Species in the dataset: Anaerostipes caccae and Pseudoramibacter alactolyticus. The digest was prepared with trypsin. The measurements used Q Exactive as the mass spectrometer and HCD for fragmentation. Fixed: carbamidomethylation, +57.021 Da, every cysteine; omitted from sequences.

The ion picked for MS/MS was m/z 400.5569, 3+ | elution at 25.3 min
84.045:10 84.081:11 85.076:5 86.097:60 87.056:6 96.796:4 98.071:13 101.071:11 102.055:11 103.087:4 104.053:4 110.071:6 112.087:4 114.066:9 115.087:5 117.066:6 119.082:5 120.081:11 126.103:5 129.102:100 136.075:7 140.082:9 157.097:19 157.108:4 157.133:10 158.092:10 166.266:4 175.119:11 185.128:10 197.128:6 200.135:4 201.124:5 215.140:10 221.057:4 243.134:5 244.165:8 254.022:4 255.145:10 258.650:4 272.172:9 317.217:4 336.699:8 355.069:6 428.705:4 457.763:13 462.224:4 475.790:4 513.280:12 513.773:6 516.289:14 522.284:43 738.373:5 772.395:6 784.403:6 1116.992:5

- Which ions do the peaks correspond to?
  y1 +R (175.119), y2 +P (272.172), y4 +PF (516.289), y4++ (258.650), y5++ +R (336.699), y7++ +LE (457.763), y8++ +E (522.284), b2 +GV (157.097), b9++ (513.280), y1-H2O (157.108), y1-NH3 (158.092), y2-NH3 (255.145), y6-NH3 (784.403), y8-NH3++ (513.773), a2 (129.102), EL-CO internal (215.140), EL internal (243.134), imm. E-H2O (84.045), imm. L/I (86.097), imm. E (102.055), imm. R-NH3 (112.087), imm. F (120.081)

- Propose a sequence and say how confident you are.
  GVELERPFPR
Confidence in the match: 0.99
Other contenders: none in contention

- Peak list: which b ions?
  b2 and b9.